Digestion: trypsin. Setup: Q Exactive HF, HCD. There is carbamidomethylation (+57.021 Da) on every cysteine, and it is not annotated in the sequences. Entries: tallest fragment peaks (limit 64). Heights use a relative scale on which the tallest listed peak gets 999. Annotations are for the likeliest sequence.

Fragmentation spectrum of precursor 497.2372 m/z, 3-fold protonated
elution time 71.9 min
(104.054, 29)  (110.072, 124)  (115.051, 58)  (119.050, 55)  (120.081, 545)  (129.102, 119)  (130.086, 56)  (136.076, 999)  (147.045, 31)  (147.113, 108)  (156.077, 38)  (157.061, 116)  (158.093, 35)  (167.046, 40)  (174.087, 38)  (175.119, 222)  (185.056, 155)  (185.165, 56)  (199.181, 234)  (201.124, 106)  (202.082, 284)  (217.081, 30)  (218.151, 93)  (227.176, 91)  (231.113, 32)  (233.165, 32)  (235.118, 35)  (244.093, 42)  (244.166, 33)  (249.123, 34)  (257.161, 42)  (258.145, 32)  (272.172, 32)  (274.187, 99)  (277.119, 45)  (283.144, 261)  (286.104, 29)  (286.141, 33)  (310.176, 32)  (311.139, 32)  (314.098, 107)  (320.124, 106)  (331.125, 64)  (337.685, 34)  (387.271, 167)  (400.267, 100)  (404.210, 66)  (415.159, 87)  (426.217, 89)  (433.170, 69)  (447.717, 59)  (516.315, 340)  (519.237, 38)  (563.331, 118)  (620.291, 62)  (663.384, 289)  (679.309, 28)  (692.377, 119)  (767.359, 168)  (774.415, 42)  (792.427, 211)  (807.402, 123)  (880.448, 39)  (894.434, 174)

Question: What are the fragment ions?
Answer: 147.11: y1 +K, 400.27: y3 +PR, 563.33: y4 +Y, 692.38: y5 +E, 807.40: y6 +N[Deamidated], 404.21: y6++, 894.43: y7 +S, 447.72: y7++, 311.14: b2 +YF, 129.10: y1-H2O, 130.09: y1-NH3, 337.69: y5-H2O++, 283.14: a2, 286.14: internal GDL, 320.12: internal FGD, 120.08: Imm-F, 136.08: Imm-Y

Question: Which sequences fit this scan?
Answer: YFGDLSN[Deamidated]EYPRK, 99%

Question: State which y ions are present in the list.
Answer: y1, y3, y4, y5, y6 and y7.

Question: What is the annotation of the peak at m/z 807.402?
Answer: m/z 807.402 = y6; the last 6 residues (NEYPRK), charge 1+.

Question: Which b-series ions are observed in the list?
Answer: b2.